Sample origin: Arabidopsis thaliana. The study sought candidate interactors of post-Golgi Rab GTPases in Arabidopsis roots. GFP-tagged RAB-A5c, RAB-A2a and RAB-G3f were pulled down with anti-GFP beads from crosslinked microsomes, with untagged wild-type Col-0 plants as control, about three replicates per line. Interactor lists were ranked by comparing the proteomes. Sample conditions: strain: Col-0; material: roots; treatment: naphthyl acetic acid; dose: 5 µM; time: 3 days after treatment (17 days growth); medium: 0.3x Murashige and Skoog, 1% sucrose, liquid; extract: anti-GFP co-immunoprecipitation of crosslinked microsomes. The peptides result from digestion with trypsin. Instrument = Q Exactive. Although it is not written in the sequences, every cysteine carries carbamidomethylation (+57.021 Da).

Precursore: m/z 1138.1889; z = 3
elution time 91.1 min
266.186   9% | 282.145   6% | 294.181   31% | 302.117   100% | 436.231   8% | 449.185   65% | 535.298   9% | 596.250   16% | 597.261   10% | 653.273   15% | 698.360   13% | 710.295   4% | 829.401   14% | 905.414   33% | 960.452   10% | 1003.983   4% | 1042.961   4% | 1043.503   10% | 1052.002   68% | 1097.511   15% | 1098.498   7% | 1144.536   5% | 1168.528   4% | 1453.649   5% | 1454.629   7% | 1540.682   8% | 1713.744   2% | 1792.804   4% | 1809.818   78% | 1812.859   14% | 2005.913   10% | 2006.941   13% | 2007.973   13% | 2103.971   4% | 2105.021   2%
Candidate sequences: {"[Acetyl]-MQFFGGSEISPSPPVPTASGNNAHMMYVFNR": "almost certain"}
Elemental formula: C151H222N40O45S3
Error: -0.8 ppm
From protein: Trafficking protein particle complex subunit (At1g51160, A0A384KVJ5)
Observed mass: 3411.545 Da
Residues the ladder does not order: M1-Q2, S7-S12, P14-V15, P16-A18, G20-N22, F29-R31
Fragment assignments:
- 282.15: int PSP
- 294.18: int PPV
- 302.12: b2
- 436.23: y3
- 449.19: b3
- 535.30: y4
- 596.25: b4
- 653.27: b5
- 698.36: y5
- 710.30: b6
- 829.40: y6
- 905.41: y16(2+)
- 960.45: y7
- 1052.00: y19(2+)
- 1097.51: y8
- 1168.53: y9
- 1453.65: y12
- 1540.68: y13
- 1792.80: y16-17
- 1809.82: y16
- 2005.91: y18